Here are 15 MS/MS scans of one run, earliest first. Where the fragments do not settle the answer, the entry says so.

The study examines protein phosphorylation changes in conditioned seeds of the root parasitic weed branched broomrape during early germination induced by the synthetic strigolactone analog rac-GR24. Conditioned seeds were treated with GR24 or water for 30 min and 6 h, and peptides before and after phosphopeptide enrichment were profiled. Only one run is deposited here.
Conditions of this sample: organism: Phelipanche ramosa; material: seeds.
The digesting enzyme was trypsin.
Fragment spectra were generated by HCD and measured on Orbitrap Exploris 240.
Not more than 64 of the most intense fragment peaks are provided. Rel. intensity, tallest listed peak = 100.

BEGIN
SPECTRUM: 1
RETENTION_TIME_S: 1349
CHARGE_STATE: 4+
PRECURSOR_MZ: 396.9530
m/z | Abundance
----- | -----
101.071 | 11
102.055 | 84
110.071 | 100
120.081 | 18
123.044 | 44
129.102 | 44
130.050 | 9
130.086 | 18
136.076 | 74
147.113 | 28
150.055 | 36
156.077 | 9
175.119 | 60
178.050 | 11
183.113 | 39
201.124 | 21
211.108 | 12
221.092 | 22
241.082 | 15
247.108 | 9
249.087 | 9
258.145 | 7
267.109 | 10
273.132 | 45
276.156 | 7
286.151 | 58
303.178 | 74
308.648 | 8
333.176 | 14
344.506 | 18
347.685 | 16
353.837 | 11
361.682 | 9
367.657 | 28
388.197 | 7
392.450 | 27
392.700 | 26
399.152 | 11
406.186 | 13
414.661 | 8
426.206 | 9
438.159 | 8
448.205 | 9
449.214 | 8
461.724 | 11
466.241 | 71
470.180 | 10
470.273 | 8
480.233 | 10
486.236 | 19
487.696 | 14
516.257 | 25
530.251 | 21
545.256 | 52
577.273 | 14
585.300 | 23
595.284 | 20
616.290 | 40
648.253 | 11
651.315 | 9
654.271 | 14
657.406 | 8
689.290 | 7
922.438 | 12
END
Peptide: unidentified

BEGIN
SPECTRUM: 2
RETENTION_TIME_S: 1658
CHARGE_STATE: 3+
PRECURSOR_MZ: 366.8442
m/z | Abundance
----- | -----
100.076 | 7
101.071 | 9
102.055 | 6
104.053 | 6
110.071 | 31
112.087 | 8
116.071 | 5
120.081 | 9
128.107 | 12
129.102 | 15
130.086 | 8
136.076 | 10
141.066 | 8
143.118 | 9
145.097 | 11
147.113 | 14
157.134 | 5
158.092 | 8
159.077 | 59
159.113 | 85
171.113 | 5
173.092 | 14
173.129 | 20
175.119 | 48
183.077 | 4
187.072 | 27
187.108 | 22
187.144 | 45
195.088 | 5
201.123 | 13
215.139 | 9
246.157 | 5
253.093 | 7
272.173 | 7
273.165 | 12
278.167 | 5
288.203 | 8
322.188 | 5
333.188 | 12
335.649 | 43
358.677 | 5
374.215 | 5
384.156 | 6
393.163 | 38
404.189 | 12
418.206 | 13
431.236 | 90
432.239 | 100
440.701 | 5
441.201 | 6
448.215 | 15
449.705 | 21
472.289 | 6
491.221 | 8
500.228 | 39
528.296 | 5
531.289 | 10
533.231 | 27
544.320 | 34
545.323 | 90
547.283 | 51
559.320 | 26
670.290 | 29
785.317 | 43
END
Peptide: no confident match

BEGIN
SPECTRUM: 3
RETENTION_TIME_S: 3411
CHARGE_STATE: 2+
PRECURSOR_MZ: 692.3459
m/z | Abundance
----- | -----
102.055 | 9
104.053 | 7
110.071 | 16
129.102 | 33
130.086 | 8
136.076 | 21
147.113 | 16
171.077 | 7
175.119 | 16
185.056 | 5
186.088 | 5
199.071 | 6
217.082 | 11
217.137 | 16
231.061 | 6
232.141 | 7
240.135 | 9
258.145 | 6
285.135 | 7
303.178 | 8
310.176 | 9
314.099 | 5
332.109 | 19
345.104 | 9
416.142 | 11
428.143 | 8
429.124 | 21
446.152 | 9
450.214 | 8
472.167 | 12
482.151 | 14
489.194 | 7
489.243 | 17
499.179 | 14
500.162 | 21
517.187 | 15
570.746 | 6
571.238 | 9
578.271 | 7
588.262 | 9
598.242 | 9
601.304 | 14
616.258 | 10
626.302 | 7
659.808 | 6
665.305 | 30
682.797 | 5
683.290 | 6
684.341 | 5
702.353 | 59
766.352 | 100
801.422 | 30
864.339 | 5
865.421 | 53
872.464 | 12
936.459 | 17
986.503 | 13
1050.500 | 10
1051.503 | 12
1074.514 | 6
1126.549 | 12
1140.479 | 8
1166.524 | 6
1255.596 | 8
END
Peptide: KEAAED(+14.02)TMLAYK (prob. 25%); else KEAAE(+14.02)DTMLAYK (prob. 10%)
Annotated peaks for the leading candidate:
147.113: y1
310.176: y2
1126.549: y10
1255.596: y11
258.145: b2
1074.514: b10
129.102: y1-18
130.086: y1-17
240.135: b2-18
102.055: E immonium
104.053: M immonium
136.076: Y immonium

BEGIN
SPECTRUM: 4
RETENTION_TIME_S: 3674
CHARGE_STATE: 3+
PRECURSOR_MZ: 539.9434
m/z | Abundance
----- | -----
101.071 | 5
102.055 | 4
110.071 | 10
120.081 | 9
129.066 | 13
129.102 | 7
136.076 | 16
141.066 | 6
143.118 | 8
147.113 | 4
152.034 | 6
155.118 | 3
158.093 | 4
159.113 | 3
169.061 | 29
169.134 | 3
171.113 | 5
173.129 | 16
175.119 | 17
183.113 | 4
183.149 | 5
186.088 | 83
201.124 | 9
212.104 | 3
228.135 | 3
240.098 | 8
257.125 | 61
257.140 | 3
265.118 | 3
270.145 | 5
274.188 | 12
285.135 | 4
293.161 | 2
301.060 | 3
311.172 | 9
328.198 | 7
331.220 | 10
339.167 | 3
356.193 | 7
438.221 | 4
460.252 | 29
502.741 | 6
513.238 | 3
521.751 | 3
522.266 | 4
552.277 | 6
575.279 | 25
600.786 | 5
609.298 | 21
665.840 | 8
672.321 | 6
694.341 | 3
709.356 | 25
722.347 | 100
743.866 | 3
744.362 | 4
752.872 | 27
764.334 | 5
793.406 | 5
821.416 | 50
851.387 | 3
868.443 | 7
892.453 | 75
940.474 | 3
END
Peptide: LSSINVENVESN(+0.98)RR (prob. 90%); else LSSINVEN(+0.98)VESNRR (prob. 5%)
Calculated mass: 1616.8118 Da
Residues whose order the peaks leave open: N8-N12
Annotated peaks for the leading candidate:
175.119: y1
331.220: y2
438.221: y7(2+)
502.741: y8(2+)
552.277: y9(2+)
609.298: y10(2+)
665.840: y11(2+)
709.356: y12(2+)
752.872: y13(2+)
201.124: b2
158.093: y1-17
744.362: y6-17
600.786: y10-17(2+)
743.866: y13-18(2+)
183.113: b2-18
270.145: b3-18
173.129: a2
102.055: E immonium

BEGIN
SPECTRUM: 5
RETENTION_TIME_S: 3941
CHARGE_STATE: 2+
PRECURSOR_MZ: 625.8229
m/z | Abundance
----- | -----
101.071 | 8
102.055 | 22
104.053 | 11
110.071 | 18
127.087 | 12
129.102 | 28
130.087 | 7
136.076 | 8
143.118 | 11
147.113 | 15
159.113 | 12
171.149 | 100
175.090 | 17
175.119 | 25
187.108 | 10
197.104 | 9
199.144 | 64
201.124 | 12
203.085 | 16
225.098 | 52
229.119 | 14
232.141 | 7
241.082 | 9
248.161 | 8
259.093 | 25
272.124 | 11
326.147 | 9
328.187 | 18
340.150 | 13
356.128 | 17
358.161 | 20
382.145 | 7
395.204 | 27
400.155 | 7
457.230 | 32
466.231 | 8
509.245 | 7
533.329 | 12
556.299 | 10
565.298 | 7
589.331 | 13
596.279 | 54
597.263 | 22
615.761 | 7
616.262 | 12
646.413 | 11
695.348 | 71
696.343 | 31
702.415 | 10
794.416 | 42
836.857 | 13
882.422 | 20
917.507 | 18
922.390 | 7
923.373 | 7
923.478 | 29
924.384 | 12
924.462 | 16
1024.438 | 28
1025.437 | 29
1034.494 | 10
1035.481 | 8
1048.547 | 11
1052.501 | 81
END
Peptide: no confident match

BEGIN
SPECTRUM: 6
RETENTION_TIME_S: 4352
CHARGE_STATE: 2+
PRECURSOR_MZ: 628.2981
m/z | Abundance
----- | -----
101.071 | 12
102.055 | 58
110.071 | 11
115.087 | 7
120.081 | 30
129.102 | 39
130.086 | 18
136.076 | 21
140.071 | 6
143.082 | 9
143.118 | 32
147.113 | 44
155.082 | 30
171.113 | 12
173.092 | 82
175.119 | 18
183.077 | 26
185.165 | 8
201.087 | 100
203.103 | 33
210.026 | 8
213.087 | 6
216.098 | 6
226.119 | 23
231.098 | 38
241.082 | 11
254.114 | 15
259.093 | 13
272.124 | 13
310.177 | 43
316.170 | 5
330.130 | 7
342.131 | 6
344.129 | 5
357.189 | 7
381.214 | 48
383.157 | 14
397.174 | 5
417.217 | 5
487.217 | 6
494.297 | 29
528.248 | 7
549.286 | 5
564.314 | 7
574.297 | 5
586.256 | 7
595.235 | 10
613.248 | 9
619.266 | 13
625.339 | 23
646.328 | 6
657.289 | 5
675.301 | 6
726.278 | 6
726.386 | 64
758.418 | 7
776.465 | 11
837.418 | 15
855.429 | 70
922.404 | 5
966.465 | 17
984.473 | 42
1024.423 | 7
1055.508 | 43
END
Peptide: unknown

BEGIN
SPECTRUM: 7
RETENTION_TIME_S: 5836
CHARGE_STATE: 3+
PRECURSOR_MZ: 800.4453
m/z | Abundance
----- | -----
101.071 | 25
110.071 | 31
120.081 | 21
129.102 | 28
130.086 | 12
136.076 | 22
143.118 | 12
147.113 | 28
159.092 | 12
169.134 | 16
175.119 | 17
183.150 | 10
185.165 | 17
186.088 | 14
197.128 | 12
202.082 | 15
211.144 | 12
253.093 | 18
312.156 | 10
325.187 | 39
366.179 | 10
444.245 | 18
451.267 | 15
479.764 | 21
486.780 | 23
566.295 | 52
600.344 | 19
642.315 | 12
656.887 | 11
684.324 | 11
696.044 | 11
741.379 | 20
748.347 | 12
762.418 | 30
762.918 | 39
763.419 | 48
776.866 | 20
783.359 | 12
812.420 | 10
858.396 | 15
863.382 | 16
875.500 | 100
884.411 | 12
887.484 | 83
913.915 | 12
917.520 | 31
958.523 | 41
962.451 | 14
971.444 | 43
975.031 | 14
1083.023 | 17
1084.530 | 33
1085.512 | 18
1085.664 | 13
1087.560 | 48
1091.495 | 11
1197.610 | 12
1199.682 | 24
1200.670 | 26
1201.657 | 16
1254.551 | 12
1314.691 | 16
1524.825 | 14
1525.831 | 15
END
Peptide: LSLHDPVLPLNIEAPSKED(+14.02)AVK (prob. 55%); else LSLHDPVLPLNIEAPSKE(+14.02)DAVK (prob. 25%); else LSLHDPVLPLNIEAPSK(+14.02)EDAVK (prob. 5%)
Annotated peaks for the leading candidate:
147.113: y1
887.484: y8
444.245: y8(2+)
958.523: y9
479.764: y9(2+)
1087.560: y10
1314.691: y12
1524.825: y14
762.918: y14(2+)
917.520: y17(2+)
975.031: y18(2+)
696.044: y19(3+)
451.267: b4
566.295: b5
762.418: b7
875.500: b8
486.780: b9(2+)
1199.682: b11
600.344: b11(2+)
656.887: b12(2+)
129.102: y1-18
130.086: y1-17
169.134: int(PV-28)
183.150: int(LP-28)
197.128: int(PV)
211.144: int(LP)
253.093: int(HD)
312.156: int(DPV)
325.187: int(PLN)
366.179: int(LHD)
110.071: H immonium
763.419: y14(2+) isotope
1525.831: y14 isotope

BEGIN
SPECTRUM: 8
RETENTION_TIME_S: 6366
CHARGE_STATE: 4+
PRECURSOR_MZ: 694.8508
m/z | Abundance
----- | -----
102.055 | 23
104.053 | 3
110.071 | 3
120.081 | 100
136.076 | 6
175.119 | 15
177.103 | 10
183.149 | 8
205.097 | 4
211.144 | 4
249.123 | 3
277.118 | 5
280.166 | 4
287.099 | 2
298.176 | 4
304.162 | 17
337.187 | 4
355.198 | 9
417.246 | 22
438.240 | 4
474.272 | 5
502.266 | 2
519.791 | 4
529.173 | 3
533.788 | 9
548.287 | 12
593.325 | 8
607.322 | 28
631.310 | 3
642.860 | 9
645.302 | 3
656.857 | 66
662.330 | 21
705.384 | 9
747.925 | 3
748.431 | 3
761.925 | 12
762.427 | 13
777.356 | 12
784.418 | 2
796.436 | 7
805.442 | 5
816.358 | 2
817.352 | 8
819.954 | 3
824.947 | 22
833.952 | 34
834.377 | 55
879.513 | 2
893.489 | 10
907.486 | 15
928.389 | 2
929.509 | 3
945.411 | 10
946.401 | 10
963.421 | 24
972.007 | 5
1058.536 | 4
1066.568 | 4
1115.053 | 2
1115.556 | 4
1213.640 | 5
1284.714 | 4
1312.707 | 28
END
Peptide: ISDTEDDGIM(+15.99)RELLLDFYVSSGKR via the M+1 peak (prob. 35%)
Annotated peaks:
175.119: y1
796.436: y7
1058.536: y9
1284.714: y11
642.860: y11(2+)
972.007: y16(2+)
1115.556: y19(2+)
946.401: b9
928.389: b9-18
102.055: E immonium
104.053: M immonium
120.081: F immonium
136.076: Y immonium

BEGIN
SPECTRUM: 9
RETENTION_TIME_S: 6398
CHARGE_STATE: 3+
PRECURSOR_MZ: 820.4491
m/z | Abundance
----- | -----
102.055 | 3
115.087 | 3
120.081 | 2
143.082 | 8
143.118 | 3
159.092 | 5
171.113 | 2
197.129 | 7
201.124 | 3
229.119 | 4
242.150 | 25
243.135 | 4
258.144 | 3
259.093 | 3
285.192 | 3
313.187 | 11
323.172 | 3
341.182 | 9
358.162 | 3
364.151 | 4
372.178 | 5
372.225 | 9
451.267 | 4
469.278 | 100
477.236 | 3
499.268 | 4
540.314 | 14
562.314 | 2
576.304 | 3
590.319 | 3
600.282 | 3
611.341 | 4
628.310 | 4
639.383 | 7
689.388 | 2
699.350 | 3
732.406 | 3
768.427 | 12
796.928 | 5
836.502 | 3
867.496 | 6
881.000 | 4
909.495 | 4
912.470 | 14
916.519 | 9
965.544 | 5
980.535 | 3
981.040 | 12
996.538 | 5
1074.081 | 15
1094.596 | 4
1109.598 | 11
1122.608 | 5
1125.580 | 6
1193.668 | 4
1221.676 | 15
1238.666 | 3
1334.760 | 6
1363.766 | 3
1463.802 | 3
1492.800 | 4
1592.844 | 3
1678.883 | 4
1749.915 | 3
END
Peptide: unassigned

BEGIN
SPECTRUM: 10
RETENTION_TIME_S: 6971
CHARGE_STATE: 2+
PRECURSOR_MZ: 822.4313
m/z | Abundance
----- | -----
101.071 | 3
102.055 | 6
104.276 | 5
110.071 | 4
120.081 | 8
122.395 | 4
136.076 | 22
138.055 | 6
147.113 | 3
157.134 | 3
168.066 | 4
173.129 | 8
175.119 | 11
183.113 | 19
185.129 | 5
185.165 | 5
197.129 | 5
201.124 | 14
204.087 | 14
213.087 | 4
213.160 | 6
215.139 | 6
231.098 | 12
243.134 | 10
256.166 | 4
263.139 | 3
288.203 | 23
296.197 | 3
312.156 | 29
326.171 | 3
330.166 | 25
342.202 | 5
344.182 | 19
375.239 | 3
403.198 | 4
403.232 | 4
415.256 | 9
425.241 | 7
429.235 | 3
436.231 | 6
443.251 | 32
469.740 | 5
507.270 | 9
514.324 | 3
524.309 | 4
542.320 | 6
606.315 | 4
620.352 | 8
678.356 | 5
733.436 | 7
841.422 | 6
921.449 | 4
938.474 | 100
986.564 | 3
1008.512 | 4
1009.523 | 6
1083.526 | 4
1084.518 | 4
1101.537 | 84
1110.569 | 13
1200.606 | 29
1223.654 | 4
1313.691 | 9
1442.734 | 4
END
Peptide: VGYTITTN(+0.98)ALDALYK (prob. 25%)
Annotated peaks:
147.113: y1
1009.523: y9
1110.569: y10
1223.654: y11
403.198: b4-18
136.076: Y immonium

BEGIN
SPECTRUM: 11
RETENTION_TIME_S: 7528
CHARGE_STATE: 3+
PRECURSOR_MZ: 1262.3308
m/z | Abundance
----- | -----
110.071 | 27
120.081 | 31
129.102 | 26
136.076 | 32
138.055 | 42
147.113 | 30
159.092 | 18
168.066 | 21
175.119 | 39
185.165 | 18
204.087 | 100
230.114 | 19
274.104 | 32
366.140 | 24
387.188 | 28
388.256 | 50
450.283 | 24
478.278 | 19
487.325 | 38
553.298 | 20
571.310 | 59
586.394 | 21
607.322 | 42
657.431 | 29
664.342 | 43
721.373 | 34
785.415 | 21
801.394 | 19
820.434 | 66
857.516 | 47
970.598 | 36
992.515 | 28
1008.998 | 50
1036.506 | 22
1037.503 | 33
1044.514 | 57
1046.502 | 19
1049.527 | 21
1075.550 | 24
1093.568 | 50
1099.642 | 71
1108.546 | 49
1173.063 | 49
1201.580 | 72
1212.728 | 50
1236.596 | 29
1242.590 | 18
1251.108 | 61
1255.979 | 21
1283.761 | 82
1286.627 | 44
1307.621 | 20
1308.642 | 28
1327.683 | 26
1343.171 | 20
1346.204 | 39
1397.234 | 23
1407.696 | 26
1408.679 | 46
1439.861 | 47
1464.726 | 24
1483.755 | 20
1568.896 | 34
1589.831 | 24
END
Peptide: LVQHENVTATPHLGASTMEAQEGVAIEIAEAVVGALK via the M+1 peak (prob. 99%)
Calculated mass: 3782.9513 Da
Residues whose order the peaks leave open: L1-H4, T8-A9, P11-H12, L13-E19, A29-E30, G34-L36
Annotated peaks:
147.113: y1
388.256: y4
487.325: y5
586.394: y6
657.431: y7
857.516: y9
970.598: y10
1099.642: y11
1212.728: y12
1283.761: y13
1439.861: y15
1568.896: y16
1346.204: y27(2+)
478.278: b4
607.322: b5
721.373: b6
820.434: b7
992.515: b9
1093.568: b10
1327.683: b12
664.342: b12(2+)
1008.998: b19(2+)
1044.514: b20(2+)
1108.546: b21(2+)
1173.063: b22(2+)
1201.580: b23(2+)
1251.108: b24(2+)
1286.627: b25(2+)
1343.171: b26(2+)
1407.696: b27(2+)
129.102: y1-18
1075.550: b10-18
1242.590: b24-17(2+)
185.165: a2
450.283: a4
1255.979: prec-18(3+)
110.071: H immonium

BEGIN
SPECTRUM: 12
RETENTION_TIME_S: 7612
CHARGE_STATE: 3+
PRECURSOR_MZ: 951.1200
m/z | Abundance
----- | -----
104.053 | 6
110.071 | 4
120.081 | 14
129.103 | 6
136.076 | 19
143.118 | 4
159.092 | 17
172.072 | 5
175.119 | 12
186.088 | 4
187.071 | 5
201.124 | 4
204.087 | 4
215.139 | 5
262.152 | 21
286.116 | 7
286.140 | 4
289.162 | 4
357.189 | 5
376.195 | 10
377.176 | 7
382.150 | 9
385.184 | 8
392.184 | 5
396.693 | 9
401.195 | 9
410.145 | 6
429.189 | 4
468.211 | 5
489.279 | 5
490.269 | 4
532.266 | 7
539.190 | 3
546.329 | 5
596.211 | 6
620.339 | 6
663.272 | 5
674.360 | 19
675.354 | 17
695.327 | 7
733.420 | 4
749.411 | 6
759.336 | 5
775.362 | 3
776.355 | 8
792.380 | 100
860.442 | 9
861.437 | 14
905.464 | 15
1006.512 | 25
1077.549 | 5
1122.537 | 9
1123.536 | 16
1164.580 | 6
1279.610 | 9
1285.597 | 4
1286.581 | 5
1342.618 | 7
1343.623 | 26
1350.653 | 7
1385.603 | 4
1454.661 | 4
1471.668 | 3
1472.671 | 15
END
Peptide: GNNVDYLSM(+15.99)YLDVAESANLPYGWSR via the M+1 peak (prob. 85%)
Calculated mass: 2849.2967 Da
Residues whose order the peaks leave open: G1-N2, D5-Y6, S8-L11, D12-V13, E15-S16, A17-W23
Annotated peaks:
175.119: y1
262.152: y2
532.266: y9(2+)
1279.610: y11
1350.653: y12
172.072: b2
286.116: b3
385.184: b4
663.272: b6
776.355: b7
1286.581: b11
860.442: y7-18
861.437: y7-17
759.336: b7-17
357.189: a4
286.140: int(DVA)
392.184: int(DYL)
104.053: M immonium
136.076: Y immonium
159.092: W immonium

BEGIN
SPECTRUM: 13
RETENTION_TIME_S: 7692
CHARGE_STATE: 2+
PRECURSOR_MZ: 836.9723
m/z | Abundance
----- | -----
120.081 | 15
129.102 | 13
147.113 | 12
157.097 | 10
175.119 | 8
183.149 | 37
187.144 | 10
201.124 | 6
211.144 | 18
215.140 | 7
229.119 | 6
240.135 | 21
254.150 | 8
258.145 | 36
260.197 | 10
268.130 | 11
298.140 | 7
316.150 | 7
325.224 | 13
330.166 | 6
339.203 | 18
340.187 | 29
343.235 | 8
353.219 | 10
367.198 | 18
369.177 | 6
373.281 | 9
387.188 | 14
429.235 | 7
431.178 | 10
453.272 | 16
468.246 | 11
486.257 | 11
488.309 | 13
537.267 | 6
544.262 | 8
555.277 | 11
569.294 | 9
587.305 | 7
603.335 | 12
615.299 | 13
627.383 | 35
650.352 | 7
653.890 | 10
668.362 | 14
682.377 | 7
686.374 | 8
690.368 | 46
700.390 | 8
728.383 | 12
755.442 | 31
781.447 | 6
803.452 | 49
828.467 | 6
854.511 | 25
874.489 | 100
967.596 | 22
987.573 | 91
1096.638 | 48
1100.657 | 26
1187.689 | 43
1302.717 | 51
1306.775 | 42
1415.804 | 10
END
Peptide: no reliable match

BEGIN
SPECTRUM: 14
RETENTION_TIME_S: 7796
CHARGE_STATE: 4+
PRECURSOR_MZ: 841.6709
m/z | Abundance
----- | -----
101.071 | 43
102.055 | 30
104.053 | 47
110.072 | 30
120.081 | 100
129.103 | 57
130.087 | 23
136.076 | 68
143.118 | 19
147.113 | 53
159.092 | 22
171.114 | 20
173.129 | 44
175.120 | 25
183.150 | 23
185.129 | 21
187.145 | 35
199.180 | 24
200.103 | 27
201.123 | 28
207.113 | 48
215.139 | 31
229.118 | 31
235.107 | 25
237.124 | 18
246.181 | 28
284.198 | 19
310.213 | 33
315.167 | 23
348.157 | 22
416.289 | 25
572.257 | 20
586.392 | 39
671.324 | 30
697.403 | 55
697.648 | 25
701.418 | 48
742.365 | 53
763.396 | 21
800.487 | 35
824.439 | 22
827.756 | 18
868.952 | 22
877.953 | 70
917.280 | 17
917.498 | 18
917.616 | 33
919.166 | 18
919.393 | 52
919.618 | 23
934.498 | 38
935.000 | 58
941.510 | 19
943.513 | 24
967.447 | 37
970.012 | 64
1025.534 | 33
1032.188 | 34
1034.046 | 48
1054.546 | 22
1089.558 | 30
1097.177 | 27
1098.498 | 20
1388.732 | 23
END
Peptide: SFGFQTAVEMAQEAISAAHVEAESAVN(+0.98)GIGLVK via the M+1 peak (prob. 90%)
Calculated mass: 3361.6500 Da
Residues whose order the peaks leave open: S1-F2, G3-E9, A11-A25, G28-I29, G30-L31
Annotated peaks:
147.113: y1
246.181: y2
416.289: y4
586.392: y6
701.418: y7
800.487: y8
235.107: b2
967.447: b9
1098.498: b10
129.103: y1-18
130.087: y1-17
824.439: y17-18(2+)
207.113: a2
284.198: int(IGL)
101.071: Q immonium
102.055: E immonium
104.053: M immonium
110.072: H immonium
120.081: F immonium

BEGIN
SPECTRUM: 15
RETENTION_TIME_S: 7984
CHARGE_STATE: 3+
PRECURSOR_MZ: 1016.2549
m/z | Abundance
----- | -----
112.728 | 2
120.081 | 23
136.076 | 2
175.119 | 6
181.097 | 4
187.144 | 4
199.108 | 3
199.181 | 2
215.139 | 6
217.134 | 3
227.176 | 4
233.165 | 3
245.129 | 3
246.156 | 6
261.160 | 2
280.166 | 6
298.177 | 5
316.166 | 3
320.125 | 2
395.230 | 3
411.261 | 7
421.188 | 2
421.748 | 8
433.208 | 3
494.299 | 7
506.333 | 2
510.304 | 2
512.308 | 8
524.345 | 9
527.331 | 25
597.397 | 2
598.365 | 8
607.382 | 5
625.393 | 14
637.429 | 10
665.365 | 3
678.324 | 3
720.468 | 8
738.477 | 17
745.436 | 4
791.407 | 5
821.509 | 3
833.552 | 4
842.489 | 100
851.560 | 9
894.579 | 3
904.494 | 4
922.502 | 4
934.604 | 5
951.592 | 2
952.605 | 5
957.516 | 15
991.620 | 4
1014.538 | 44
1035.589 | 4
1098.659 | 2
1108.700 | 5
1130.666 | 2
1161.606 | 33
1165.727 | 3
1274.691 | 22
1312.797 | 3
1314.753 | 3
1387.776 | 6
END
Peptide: ITPTVLLLTGVGFFSLILFGDPLAPTLTK via the M+2 peak (prob. 90%)
Calculated mass: 3043.7613 Da
Residues whose order the peaks leave open: I1-T2, P3-V5, G10-V11, F14-K29
Annotated peaks:
215.139: b2
512.308: b5
625.393: b6
738.477: b7
851.560: b8
952.605: b9
1108.700: b11
1165.727: b12
1312.797: b13
395.230: b4-18
494.299: b5-18
607.382: b6-18
720.468: b7-18
833.552: b8-18
934.604: b9-18
991.620: b10-18
187.144: a2
597.397: a6
280.166: int(PTV-18)
298.177: int(PTV)
320.125: int(FGD)
411.261: int(PTVL)
433.208: int(LFGD)
524.345: int(PTVLL)
637.429: int(PTVLLL)
120.081: F immonium